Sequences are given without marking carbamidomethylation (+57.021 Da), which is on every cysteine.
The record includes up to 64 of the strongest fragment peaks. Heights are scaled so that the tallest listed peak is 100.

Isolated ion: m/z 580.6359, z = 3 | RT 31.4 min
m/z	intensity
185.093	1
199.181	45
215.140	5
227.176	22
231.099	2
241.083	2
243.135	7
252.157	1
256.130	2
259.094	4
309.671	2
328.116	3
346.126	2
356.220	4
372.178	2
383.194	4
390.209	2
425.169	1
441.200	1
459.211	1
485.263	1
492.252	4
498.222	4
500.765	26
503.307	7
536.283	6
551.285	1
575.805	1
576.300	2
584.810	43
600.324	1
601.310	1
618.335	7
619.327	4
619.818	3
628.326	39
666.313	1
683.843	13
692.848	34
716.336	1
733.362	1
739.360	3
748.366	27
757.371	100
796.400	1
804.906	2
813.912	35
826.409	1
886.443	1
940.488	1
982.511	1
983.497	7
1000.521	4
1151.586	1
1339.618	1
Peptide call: ILEESPAPGLDDATRR
Estimated probability: 99%
Runners-up: none close
Molecular formula: C73H122N22O27
Calculated monoisotopic mass: 1738.8850 Da
Matched intensity: 97%
Cleavages seen: 10 of 15
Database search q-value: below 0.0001
Protein match: Acetyl-CoA hydrolase (CTHT_0015140, G0S1X1)
Taxon: Chaetomium thermophilum
Peak labels:
503.31: y4
252.16: y4 2+
618.34: y5
309.67: y5 2+
733.36: y6
1000.52: y9
500.77: y9 2+
536.28: y10 2+
584.81: y11 2+
628.33: y12 2+
692.85: y13 2+
757.37: y14 2+
813.91: y15 2+
227.18: b2
356.22: b3
485.26: b4
600.32: y5-H2O
601.31: y5-NH3
716.34: y6-NH3
886.44: y8-NH3
982.51: y9-H2O
983.50: y9-NH3
492.25: y9-NH3 2+
1151.59: y11-NH3
575.81: y11-H2O 2+
576.30: y11-NH3 2+
619.33: y12-H2O 2+
619.82: y12-NH3 2+
683.84: y13-H2O 2+
748.37: y14-H2O 2+
804.91: y15-H2O 2+
199.18: a2
185.09: SP internal
215.14: LE-CO internal
231.10: EE-CO internal
241.08: EE-H2O internal
243.14: LE internal
256.13: SPA internal
259.09: EE internal
328.12: EES-H2O internal
346.13: EES internal
372.18: LEE internal
383.19: PGLD internal
459.21: LEES internal
498.22: PGLDD internal
551.29: PAPGLD internal

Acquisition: organism=Thermochaetoides thermophila. Sample conditions: material: purified mitochondrial complex I. The digest was prepared with trypsin. The instrument in this experiment was Orbitrap Fusion Lumos; ions were fragmented by HCD.